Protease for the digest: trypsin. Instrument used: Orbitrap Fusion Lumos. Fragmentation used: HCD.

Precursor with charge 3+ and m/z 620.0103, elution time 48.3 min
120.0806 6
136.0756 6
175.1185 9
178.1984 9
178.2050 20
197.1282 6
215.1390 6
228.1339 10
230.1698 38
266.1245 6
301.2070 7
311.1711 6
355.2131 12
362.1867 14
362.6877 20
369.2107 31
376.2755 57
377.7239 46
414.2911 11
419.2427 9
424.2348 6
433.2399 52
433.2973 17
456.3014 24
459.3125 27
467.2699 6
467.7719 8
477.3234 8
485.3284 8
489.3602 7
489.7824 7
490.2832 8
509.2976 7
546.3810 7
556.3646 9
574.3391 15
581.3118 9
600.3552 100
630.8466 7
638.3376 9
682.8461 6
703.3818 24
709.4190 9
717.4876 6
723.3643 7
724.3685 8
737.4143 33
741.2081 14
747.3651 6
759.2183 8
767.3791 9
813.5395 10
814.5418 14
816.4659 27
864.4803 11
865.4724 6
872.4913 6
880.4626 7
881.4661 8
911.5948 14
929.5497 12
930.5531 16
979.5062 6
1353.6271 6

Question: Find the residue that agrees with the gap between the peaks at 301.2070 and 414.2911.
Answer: That is a gap of 113.0841, so it matches leucine or isoleucine (L/I) (residue mass 113.0841).

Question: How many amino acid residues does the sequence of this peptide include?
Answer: Length: 12 residues.

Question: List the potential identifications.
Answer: [TMT6plex]-ALADHQILEDM[Oxidation]K[TMT6plex]
Conf.: almost certain, 99%
Not ruled out: n/a

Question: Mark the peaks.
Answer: 376.2755 -> y(1) | 638.3376 -> y(3) | 767.3791 -> y(4) | 880.4626 -> y(5) | 301.2070 -> b(1) | 414.2911 -> b(2) | 485.3284 -> b(3) | 600.3552 -> b(4) | 737.4143 -> b(5) | 369.2107 -> b(5)(2+) | 865.4724 -> b(6) | 433.2399 -> b(6)(2+) | 489.7824 -> b(7)(2+) | 459.3125 -> y(2)-CH4SO | 574.3391 -> y(3)-CH4SO | 703.3818 -> y(4)-CH4SO | 816.4659 -> y(5)-CH4SO | 929.5497 -> y(6)-CH4SO | 424.2348 -> b(6)-H2O(2+) | 709.4190 -> a(5) | 230.1698 -> cleaved tag | 490.2832 -> b(7)(2+) M+1

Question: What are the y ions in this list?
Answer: y1, y3, y4 and y5.

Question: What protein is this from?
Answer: UDP-N-acetylhexosamine pyrophosphorylase-like protein 1 (Uap1l1, Q3TW96), residues 232 to 243.